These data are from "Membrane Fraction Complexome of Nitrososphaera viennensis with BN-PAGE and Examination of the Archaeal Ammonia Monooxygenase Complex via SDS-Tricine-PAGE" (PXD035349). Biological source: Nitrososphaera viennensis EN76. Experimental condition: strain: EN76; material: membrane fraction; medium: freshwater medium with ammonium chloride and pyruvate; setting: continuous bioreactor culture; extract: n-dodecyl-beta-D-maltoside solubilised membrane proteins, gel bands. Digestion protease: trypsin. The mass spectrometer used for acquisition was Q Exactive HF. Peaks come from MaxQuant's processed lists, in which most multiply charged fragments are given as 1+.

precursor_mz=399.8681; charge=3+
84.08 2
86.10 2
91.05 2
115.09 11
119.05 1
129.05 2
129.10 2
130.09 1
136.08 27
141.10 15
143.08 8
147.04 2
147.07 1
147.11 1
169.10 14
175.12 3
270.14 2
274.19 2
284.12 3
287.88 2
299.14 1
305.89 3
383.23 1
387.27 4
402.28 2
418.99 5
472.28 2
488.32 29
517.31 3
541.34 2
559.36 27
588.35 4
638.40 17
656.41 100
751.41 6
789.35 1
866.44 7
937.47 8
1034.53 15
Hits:
1) YPADYADRVK, 99%
Mods: none
Chemical formula: C54H80N14O17
Theoretical neutral mass: 1196.5826 Da
Precursor mass error: -0.1 ppm
Cleavages seen: 8 of 9
Protein's organism: Nitrososphaera viennensis
Precursor neutral mass: 1196.582 Da
Stretches of unproven order: R8-V9
Annotated peaks: imm(K-NH3) at 84.08 | y1-H2O at 129.10 | y1-NH3 at 130.09 | imm(Y) at 136.08 | y1 at 147.11 | internal-PAD at 284.12 | y3 at 402.28 | y4 at 517.31 | y5 at 588.35 | y6 at 751.41 | y7 at 866.44 | y8 at 937.47 | y9 at 1034.53